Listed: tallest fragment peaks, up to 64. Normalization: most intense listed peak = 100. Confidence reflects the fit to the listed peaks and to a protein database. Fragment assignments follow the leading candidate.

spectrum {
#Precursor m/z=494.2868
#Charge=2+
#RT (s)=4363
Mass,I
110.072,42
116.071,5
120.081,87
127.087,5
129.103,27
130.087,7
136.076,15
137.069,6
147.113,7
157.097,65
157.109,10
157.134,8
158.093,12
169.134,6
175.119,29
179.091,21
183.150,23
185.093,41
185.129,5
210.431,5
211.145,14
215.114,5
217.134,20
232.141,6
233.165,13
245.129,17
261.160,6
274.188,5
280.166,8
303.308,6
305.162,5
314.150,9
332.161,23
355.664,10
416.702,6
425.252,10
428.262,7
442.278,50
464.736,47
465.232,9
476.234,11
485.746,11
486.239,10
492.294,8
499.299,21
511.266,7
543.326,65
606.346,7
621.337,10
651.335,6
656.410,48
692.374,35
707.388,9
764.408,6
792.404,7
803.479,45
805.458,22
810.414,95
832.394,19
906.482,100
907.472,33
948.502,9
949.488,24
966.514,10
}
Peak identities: 175.119 = y1, 232.141 = y2, 442.278 = y4, 543.326 = y5, 656.410 = y6, 803.479 = y7, 185.093 = b2, 332.161 = b3, 157.109 = y1-H2O, 158.093 = y1-NH3, 215.114 = y2-NH3, 425.252 = y4-NH3, 314.150 = b3-H2O, 157.097 = a2, 120.081 = F immonium
Ranking:
* SPFITPIGR - almost certain
Mods: none; Elemental formula: C46H74N12O12; Mass error: +4.2 ppm; Bond coverage: 6 of 8; Source protein: ATP-dependent RNA helicase DHX29 (Dhx29, Q6PGC1); Order not shown by the fragments: S1-P2, P6-I7
Further peaks fit a co-eluting peptide: SPIAEAVFR/2 at m/z 495.28, with 492.294 = y4, 621.337 = y5, 692.374 = y6, 805.458 = y7

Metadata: The sample was taken from Mus musculus. The digest was prepared with trypsin. The fragmentation method was HCD, and the measurements were made on Q Exactive HF.